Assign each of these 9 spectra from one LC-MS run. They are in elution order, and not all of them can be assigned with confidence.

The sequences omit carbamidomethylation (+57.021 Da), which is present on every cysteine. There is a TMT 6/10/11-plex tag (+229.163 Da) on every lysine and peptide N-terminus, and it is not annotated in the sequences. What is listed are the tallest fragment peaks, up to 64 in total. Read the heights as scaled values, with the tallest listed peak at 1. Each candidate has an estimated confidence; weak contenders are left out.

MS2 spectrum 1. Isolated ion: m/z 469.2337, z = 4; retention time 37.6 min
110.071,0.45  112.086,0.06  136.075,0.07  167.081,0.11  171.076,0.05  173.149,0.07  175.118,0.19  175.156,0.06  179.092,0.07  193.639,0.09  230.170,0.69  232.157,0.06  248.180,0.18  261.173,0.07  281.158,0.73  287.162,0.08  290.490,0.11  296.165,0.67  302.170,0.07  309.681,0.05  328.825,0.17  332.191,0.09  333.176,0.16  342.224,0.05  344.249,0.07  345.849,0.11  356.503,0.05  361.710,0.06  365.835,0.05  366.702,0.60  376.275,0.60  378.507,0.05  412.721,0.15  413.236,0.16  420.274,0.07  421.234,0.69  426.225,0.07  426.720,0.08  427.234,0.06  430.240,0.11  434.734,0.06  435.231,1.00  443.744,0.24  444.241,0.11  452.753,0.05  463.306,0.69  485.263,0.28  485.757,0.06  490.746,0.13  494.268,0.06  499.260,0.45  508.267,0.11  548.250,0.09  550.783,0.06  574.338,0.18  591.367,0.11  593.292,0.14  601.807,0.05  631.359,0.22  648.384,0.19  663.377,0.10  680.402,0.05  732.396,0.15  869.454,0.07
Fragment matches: 110.07 [immonium H], 112.09 [immonium R-NH3], 136.08 [immonium Y], 193.64 [b1^2], 230.17 [intact tag], 232.16 [y2^2], 332.19 [b3^2], 365.84 [b6^3], 366.70 [b4-H3PO4^2], 376.28 [y1], 435.23 [b5-H3PO4^2], 463.31 [y2], 499.26 [b6-H3PO4^2], 548.25 [b6^2], 574.34 [y3-NH3], 591.37 [y3], 593.29 [b8-H3PO4^2], 631.36 [y4-NH3], 648.38 [y4], 663.38 [b3], 732.40 [b4-H3PO4], 869.45 [b5-H3PO4]
ID: RYNS(ph)HQMGQSK
Assignment confidence: 0.99
Formula: C70[13C]8H127N22[15N]2O25PS
Calculated monoisotopic mass: 1872.9072 Da
Precursor mass error: -0.8 ppm
Share of listed intensity explained: 51%
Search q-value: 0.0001

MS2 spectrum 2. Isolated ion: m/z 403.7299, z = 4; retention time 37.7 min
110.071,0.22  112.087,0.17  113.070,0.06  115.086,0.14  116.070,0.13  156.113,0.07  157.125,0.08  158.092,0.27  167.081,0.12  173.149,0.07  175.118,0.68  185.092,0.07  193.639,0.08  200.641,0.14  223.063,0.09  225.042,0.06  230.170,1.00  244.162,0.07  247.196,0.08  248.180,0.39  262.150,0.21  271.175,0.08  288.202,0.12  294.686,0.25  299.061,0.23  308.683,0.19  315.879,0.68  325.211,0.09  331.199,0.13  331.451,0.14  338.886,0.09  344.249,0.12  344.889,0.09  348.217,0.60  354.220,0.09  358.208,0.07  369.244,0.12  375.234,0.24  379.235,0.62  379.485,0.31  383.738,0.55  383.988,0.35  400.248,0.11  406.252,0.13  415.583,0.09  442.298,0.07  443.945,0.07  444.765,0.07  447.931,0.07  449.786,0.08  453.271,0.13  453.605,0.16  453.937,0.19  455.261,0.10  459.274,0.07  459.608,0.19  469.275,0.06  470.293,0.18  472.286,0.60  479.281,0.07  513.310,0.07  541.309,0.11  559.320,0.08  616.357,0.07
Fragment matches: 112.09 [immonium R-NH3], 158.09 [y1-NH3], 175.12 [y1], 193.64 [b1^2], 230.17 [intact tag], 244.16 [b2^2], 271.18 [y2-NH3], 288.20 [y2], 308.68 [b3^2], 325.21 [b4^3], 358.21 [y3-NH3], 375.23 [y3], 379.24 [precursor-H3PO4^4], 379.49 [precursor-H3PO4^4 M+1], 449.79 [y6-H3PO4^2], 455.26 [y4-NH3], 470.29 [b2-NH3], 472.29 [y4], 541.31 [y5-H3PO4], 616.36 [b3]
ID: RTEKS(ph)PSLR
Assignment confidence: 0.99
Formula: C60[13C]8H121N18[15N]2O22P
Calculated monoisotopic mass: 1610.8911 Da
Precursor mass error: -0.4 ppm
Share of listed intensity explained: 42%
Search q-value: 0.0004

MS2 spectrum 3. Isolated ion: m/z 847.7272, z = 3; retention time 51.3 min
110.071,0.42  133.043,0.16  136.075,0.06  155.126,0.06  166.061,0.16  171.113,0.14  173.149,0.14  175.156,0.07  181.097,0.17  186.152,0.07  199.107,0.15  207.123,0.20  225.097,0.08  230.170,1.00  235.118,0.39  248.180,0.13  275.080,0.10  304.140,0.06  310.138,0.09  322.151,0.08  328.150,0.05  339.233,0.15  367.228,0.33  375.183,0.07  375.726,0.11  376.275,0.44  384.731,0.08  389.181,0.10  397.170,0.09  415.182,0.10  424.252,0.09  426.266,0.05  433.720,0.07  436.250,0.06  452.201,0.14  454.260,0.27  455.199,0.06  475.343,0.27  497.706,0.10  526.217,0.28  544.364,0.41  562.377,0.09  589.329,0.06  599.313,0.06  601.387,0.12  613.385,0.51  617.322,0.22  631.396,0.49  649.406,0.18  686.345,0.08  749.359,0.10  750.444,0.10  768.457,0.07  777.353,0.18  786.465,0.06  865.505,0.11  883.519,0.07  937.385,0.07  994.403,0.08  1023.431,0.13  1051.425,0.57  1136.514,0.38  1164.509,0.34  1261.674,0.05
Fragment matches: 110.07 [immonium H], 133.04 [immonium C(cam)], 136.08 [immonium Y], 171.11 [int. GL], 181.10 [int. PT-H2O], 199.11 [int. PT], 207.12 [int. PH-CO], 225.10 [int. HS], 230.17 [intact tag], 235.12 [int. PH], 275.08 [int. CGG], 304.14 [int. PHS-H2O], 310.14 [int. PTE-H2O], 322.15 [int. PHS], 328.15 [int. PTE], 339.23 [a1], 367.23 [b1], 376.28 [y1], 384.73 [y5-H2O^2], 389.18 [b4^2], 426.27 [a2], 436.25 [b2-H2O], 454.26 [b2], 475.34 [y2], 497.71 [b6^2], 526.22 [b7^2], 544.36 [y3-H2O], 562.38 [y3], 589.33 [a3], 599.31 [b3-H2O], 617.32 [b3], 631.40 [y4-H2O], 649.41 [y4], 749.36 [a4], 768.46 [y5-H2O], 777.35 [b4], 786.47 [y5], 865.51 [y6-H2O], 883.52 [y6], 937.39 [b5], 994.40 [b6], 1023.43 [a7], 1051.43 [b7], 1136.51 [a8], 1164.51 [b8]
ID: HSYCCGGLPTES(ph)PHSSVK
Assignment confidence: 0.85
Other contenders: HSYCCGGLPT(ph)ESPHSSVK, probability 0.05
Localization is not certain.
Formula: C99[13C]8H168N27[15N]2O36PS2
Calculated monoisotopic mass: 2540.1595 Da
Precursor mass error: +0.1 ppm
Share of listed intensity explained: 80%

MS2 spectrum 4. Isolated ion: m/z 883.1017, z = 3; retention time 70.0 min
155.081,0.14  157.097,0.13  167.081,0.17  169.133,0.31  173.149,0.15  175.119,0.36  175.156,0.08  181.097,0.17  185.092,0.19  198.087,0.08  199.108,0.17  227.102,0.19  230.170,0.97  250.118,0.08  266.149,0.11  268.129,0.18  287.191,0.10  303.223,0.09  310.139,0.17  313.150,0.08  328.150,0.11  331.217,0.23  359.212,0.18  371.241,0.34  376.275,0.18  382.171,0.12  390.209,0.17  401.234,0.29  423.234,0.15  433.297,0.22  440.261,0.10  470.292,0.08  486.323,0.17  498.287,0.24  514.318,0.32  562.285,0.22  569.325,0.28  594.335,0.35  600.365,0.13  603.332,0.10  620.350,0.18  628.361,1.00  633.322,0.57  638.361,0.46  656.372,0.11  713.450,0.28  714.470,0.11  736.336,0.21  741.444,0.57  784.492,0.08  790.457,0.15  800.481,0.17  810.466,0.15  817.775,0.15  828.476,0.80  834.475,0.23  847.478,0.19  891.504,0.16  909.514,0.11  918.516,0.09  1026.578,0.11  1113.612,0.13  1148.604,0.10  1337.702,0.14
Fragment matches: 175.12 [y1], 230.17 [intact tag], 287.19 [b1], 310.14 [int. PET-H2O], 328.15 [int. PET], 371.24 [y3], 401.23 [b2], 440.26 [y4-H3PO4], 486.32 [a3], 514.32 [b3], 600.37 [a4], 628.36 [b4], 638.36 [y6-H3PO4], 713.45 [a5], 736.34 [y6], 741.44 [b5], 800.48 [a6], 810.47 [b6-H2O], 828.48 [b6], 834.48 [y8-H3PO4], 891.50 [y9-H3PO4], 1026.58 [b8], 1113.61 [b9]
ID: GNLNLSPTSPETM(ox)AGPVPTS(ph)PVR
Assignment confidence: 0.98
Formula: C107[13C]4H185N29[15N]O40PS
Calculated monoisotopic mass: 2646.2927 Da
Precursor mass error: -3.6 ppm
Share of listed intensity explained: 52%

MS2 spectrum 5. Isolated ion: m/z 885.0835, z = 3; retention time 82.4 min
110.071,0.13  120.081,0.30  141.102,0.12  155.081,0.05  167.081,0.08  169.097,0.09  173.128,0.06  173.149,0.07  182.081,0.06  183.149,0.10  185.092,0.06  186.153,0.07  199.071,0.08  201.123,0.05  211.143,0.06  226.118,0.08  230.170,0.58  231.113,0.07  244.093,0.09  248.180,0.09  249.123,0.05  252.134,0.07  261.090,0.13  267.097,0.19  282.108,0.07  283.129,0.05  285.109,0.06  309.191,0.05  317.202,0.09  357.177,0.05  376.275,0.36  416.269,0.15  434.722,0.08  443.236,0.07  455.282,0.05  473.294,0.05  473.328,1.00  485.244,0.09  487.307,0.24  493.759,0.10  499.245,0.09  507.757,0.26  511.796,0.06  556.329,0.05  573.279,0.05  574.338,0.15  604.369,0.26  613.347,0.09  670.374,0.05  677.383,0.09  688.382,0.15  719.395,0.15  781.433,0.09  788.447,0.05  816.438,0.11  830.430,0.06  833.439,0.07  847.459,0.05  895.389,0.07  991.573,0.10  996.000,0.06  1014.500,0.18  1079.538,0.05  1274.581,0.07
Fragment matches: 120.08 [immonium F], 173.13 [int. SL-CO], 201.12 [int. SL], 230.17 [intact tag], 244.09 [int. QD], 261.09 [int. EM], 317.20 [b1], 357.18 [int. LQD], 376.28 [y1], 416.27 [b2], 473.33 [y2], 487.31 [b3], 556.33 [b4-H2O], 574.34 [b4], 604.37 [y3], 670.37 [b5-H2O], 688.38 [b5], 719.40 [y4], 788.45 [a6], 816.44 [b6], 830.43 [y5-NH3], 847.46 [y5], 1014.50 [b8-H3PO4], 1274.58 [b10-H3PO4]
ID: SVASNQS(ph)EMEFSSLQDMPK
Assignment confidence: 0.99
Formula: C103[13C]8H180N25[15N]2O41PS2
Calculated monoisotopic mass: 2652.2218 Da
Precursor mass error: +2.6 ppm
Share of listed intensity explained: 58%
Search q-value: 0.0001

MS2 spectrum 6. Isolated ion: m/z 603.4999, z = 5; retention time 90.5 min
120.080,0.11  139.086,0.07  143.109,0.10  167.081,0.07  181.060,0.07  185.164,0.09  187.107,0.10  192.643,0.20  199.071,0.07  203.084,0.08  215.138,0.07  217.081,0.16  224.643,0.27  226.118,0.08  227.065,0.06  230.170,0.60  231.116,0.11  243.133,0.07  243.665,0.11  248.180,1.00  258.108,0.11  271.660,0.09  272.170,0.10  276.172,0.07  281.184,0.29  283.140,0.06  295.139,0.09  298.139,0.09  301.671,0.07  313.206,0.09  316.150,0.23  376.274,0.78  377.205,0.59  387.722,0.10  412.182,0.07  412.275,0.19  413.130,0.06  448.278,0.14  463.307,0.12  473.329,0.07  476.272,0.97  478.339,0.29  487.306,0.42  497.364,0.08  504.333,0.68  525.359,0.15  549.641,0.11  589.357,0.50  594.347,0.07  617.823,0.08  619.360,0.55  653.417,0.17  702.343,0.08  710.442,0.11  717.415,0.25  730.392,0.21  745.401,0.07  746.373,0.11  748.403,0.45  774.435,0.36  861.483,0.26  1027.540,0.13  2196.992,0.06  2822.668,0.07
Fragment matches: 199.07 [int. TD-H2O], 203.08 [int. AM], 215.14 [int. LE-CO], 217.08 [int. TD], 226.12 [int. PQ], 230.17 [intact tag], 231.12 [int. MV], 243.13 [int. LE], 258.11 [int. GEA], 283.14 [int. QGP], 298.14 [int. VTD-H2O], 301.67 [y3-NH3^2], 316.15 [int. VTD], 376.27 [y1], 377.21 [b1], 412.18 [int. PQGE], 412.28 [b2-CH4SO], 448.28 [a2], 476.27 [b2], 487.31 [y2-NH3], 504.33 [y2], 525.36 [b3-CH4SO], 589.36 [b3], 619.36 [y3], 653.42 [b4-CH4SO], 710.44 [b5-CH4SO], 717.42 [b4], 730.39 [y4-H2O], 748.40 [y4], 774.44 [b5], 861.48 [y5], 1027.54 [b8-H3PO4]
ID: M(ox)VIQGPSS(ph)PQGEAMVTDVLEDQK
Assignment confidence: 0.70
Other contenders: M(ox)VIQGPS(ph)SPQGEAMVTDVLEDQK, probability 0.25
Localization is not certain.

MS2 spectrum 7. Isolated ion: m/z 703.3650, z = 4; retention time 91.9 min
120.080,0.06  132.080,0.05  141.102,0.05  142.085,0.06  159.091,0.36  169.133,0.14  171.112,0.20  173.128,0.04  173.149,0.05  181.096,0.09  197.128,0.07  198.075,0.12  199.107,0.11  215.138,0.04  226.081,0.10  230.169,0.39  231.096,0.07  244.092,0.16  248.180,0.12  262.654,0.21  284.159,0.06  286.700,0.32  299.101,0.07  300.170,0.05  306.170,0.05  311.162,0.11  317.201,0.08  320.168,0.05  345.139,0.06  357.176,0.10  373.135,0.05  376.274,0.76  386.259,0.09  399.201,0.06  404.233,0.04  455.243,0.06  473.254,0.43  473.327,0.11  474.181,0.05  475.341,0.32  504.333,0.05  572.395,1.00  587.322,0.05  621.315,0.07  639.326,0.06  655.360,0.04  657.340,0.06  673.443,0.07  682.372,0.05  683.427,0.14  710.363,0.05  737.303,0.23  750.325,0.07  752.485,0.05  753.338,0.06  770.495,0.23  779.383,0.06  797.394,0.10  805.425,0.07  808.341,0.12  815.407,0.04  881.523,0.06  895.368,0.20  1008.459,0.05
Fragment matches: 159.09 [immonium W], 169.13 [int. PV-CO], 171.11 [int. PT-CO], 181.10 [int. PT-H2O], 197.13 [int. PV], 199.11 [int. PT], 215.14 [int. LT], 226.08 [int. EN-H2O], 230.17 [intact tag], 231.10 [int. TE], 244.09 [int. EN], 286.70 [y3^2], 300.17 [int. LW], 317.20 [b1], 345.14 [int. TEN], 357.18 [int. NEL], 373.14 [int. ENE], 376.27 [y1], 404.23 [b2], 473.25 [b3-H3PO4], 474.18 [int. TENE], 475.34 [y2], 572.40 [y3], 657.34 [b5-H3PO4], 673.44 [y4], 737.30 [b5-H2O], 752.49 [y5-H2O], 770.50 [y5], 808.34 [b6-H2O], 815.41 [b7-H3PO4], 881.52 [y6-H2O], 895.37 [b7-H2O], 1008.46 [b8-H2O]
ID: SSS(ph)PSASLTENELLWEPTPVK
Assignment confidence: 0.95
Formula: C116[13C]8H199N26[15N]2O43P
Calculated monoisotopic mass: 2809.4193 Da
Precursor mass error: +4.1 ppm
Share of listed intensity explained: 73%
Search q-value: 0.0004

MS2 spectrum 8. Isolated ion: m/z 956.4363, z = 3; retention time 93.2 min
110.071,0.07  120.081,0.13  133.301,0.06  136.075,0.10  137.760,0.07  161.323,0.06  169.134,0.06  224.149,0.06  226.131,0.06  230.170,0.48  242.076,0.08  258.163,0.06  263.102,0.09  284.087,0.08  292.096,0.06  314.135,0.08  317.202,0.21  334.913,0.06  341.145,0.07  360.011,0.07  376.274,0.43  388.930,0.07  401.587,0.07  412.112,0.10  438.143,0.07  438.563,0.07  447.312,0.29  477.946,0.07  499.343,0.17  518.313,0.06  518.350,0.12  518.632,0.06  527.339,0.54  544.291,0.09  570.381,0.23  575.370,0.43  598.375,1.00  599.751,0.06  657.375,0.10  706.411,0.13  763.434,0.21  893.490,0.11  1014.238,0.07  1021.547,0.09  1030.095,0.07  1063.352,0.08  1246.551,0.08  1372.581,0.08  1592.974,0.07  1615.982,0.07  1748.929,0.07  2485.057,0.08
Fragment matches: 120.08 [immonium F], 230.17 [intact tag], 263.10 [int. FD], 317.20 [b1], 376.27 [y1], 447.31 [y2], 499.34 [a3], 518.35 [y3], 527.34 [b3], 570.38 [a4], 575.37 [y4], 598.38 [b4], 706.41 [y5], 763.43 [y6], 893.49 [b7-H3PO4], 1021.55 [b9-H3PO4]
ID: SPLAPS(ph)EGAGS(ph)DVFDGDLGMGAAK
Assignment confidence: 0.90
Formula: C111[13C]8H191N27[15N]2O46P2S
Calculated monoisotopic mass: 2866.2903 Da
Precursor mass error: -1.1 ppm
Share of listed intensity explained: 64%
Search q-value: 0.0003

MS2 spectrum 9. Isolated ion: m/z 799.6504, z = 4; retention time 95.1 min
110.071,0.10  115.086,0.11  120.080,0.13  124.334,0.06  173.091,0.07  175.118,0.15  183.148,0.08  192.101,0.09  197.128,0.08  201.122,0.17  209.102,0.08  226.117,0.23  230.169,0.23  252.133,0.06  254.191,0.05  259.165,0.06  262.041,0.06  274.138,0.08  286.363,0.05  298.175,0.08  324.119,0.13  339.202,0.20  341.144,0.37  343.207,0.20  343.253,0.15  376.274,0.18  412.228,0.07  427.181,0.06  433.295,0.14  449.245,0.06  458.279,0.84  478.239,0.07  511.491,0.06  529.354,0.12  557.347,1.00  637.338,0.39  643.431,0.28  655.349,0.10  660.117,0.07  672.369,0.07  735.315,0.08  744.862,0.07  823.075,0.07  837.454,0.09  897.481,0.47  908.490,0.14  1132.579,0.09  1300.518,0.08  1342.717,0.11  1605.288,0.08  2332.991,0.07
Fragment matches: 110.07 [immonium H], 173.09 [int. TA], 175.12 [y1], 197.13 [int. VP], 201.12 [int. LS], 209.10 [int. HA], 226.12 [int. PQ], 230.17 [intact tag], 274.14 [int. TAT], 298.18 [int. PLS], 341.14 [int. PQD], 343.21 [y3], 343.25 [b1], 412.23 [y4-H3PO4], 458.28 [b2], 529.35 [a3], 557.35 [b3], 637.34 [y6-H3PO4], 735.32 [y6], 837.45 [y8-H3PO4], 897.48 [b6], 908.49 [y9-H3PO4], 1132.58 [y11-H3PO4], 1342.72 [y13-H3PO4]
ID: IDVPQDLEDDLTATPLSHATVPQS(ph)PAR
Assignment confidence: 0.90
Formula: C132[13C]4H221N35[15N]O50P
Calculated monoisotopic mass: 3194.5699 Da
Precursor mass error: +0.8 ppm
Share of listed intensity explained: 68%

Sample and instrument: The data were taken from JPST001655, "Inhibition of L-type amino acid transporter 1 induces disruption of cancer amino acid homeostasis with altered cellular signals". The biological material was derived from Homo sapiens. Sample details: material: biliary tract cancer cells; strain: KKU-100; time: 15 min; extract: Fe(III)-IMAC phosphopeptide enrichment. The proteins had been digested by trypsin. Note that the instrument was Q Exactive.